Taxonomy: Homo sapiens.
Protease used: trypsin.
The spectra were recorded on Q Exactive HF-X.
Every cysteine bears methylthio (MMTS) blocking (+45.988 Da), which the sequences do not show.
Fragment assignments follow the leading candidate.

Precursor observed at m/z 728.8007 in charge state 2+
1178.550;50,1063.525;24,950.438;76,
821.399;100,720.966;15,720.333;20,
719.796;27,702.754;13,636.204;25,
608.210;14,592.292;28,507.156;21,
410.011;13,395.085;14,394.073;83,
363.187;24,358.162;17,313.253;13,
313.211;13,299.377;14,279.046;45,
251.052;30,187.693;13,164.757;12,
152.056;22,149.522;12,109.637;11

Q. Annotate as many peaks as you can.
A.
363.187  y3 +SEK
592.292  y5 +TQ
821.399  y7 +TQ
950.438  y8 +E
1063.525  y9 +L
1178.550  y10 +D
279.046  b2 +CE
394.073  b3 +D
507.156  b4 +L
636.204  b5 +E
251.052  a2
719.796  prec-H2O++
358.162  internal-EDL

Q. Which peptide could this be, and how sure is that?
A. CEDLETQTQSEK
Estimated confidence: 99%
Lower-ranked matches: none close

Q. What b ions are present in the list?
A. b2, b3, b4 and b5.

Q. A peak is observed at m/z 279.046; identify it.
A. m/z 279.046 is labelled b2, which refers to the first 2 residues (CE), charge 1+.

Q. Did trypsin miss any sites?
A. Missed cleavages: none.

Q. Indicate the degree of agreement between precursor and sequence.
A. The calculated m/z is 728.8002, so the error is +0.7 ppm.